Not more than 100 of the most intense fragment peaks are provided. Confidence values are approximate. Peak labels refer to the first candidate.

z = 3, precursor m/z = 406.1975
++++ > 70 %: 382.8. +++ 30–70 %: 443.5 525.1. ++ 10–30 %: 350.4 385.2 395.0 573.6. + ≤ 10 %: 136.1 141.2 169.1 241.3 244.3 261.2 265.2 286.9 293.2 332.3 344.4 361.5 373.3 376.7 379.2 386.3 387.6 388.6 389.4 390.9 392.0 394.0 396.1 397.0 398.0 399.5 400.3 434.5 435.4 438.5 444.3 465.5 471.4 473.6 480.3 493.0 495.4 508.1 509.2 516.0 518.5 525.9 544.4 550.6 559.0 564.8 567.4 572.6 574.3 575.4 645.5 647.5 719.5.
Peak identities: [(286.9, "y4++"), (395.0, "y6++ +TD"), (443.5, "y7++ +P"), (525.1, "y8++ +Y"), (350.4, "y8+++"), (573.6, "y9++ +P"), (169.1, "b2+ +AP"), (332.3, "b3+ +Y"), (392.0, "b7++"), (376.7, "y9-H2O+++"), (382.8, "y9+++ or b7-H2O++")]
Top hit: APYPTDHM[Oxidation]IR
Est. probability: 99%
Competing matches: none in contention
Formula: C53H81N15O16S
Precursor error: +0.0 ppm
Share of listed intensity explained: 69%
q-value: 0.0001
Precursor neutral mass: 1215.571 Da

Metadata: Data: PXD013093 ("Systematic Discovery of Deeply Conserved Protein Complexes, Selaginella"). Source species: Selaginella moellendorffii. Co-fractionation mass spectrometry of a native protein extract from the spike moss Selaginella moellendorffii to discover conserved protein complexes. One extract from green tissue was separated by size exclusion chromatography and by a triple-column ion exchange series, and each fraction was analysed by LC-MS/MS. Sample conditions: run type: fraction series; material: green tissue; extract: native protein extract, size exclusion chromatography; fraction: SEC fraction 26. Proteolysis was carried out with trypsin. MS instrument: Orbitrap Fusion Lumos. Fragment masses are of low resolution, good to about 0.5 m/z.